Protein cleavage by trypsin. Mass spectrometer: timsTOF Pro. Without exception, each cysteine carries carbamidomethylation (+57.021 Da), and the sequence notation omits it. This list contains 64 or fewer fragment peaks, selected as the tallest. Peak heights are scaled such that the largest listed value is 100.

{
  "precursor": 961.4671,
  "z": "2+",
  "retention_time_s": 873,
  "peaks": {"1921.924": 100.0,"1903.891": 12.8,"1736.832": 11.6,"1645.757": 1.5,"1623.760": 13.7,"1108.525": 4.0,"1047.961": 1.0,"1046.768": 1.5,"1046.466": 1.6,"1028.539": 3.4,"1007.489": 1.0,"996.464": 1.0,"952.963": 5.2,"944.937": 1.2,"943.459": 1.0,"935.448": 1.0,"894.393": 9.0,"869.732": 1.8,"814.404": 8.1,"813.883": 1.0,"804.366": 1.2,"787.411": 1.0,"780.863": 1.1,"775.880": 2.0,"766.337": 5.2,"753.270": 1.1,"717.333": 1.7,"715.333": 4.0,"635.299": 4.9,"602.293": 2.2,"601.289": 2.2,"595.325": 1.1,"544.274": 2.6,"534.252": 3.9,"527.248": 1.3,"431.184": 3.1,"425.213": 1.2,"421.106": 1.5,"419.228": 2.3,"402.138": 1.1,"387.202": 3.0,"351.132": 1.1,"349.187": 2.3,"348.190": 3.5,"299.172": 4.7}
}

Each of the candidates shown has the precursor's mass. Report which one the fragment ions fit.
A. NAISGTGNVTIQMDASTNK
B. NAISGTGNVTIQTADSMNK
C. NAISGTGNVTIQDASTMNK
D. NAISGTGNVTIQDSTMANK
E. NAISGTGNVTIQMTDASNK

Final answer: E, NAISGTGNVTIQMTDASNK. Matching b and y ions: 13 for A, 12 for B, 12 for C, 12 for D and 16 for E.

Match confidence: 0.99
Peak annotations:
mz,ion
299.172,b3
348.190,y3
419.228,y4
425.213,b5-H2O
527.248,b6-NH3
534.252,y5
544.274,b6
601.289,b7
635.299,y6
715.333,b8
766.337,y7
814.404,b9
894.393,y8
952.963,p-NH3²⁺
1007.489,y9
1028.539,b11
1108.525,y10
1623.760,y16
1736.832,y17
1921.924,p